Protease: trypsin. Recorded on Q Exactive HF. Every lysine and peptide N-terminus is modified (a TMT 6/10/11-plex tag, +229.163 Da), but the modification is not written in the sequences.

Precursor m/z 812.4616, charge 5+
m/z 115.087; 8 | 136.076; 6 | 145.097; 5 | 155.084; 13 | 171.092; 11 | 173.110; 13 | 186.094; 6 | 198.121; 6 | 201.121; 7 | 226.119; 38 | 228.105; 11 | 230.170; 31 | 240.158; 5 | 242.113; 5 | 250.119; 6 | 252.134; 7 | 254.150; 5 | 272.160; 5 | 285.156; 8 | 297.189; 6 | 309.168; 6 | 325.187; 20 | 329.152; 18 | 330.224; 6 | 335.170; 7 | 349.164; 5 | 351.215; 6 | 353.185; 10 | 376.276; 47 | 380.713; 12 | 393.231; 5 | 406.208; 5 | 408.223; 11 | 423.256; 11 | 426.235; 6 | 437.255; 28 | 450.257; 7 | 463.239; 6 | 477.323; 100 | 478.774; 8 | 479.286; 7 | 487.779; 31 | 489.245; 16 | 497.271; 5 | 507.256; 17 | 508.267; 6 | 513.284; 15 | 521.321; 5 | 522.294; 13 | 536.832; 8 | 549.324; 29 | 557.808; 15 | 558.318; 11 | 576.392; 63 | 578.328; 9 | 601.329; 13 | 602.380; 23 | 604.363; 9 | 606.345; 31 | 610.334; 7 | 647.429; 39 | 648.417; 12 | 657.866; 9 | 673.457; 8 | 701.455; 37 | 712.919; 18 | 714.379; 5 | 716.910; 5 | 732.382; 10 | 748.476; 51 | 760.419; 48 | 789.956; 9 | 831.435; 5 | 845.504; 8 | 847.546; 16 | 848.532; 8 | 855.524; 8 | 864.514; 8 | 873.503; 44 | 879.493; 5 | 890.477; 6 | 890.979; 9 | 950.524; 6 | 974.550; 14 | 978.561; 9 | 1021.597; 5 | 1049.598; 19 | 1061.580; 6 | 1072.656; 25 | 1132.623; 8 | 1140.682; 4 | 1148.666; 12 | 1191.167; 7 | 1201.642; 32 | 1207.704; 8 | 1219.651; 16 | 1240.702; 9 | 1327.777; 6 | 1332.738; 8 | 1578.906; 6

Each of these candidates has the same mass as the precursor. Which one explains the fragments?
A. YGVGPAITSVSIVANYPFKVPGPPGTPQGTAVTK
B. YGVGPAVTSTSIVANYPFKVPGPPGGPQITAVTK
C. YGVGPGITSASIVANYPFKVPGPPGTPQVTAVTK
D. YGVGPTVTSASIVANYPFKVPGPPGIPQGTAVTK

The answer is C.

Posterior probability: 99%
Fragment assignments: [(136.076, "imm. Y"), (198.121, "int PQ-CO"), (201.121, "int SI"), (226.119, "int PQ"), (230.170, "whole tag"), (252.134, "int PGP"), (254.150, "int VGP"), (272.160, "int GIT"), (285.156, "int VAN"), (325.187, "int PQV"), (353.185, "int PPGT"), (376.276, "y1"), (393.231, "b1"), (406.208, "int PGPPG"), (426.235, "int TPQV"), (450.257, "b2"), (477.323, "y2"), (497.271, "int PQVTA"), (507.256, "int PGPPGT"), (536.832, "y8²⁺"), (549.324, "b3"), (576.392, "y3"), (606.345, "b4"), (647.429, "y4"), (701.455, "int PFKV"), (712.919, "y12²⁺"), (748.476, "y5"), (760.419, "b6"), (789.956, "y14²⁺"), (845.504, "a7"), (847.546, "y6"), (855.524, "int PFKVPG"), (873.503, "b7"), (974.550, "b8"), (1061.580, "b9"), (1072.656, "y8"), (1132.623, "b10"), (1191.167, "b19²⁺"), (1201.642, "b11-H2O"), (1219.651, "b11"), (1240.702, "b20²⁺"), (1327.777, "y11"), (1332.738, "b12"), (1578.906, "y14")]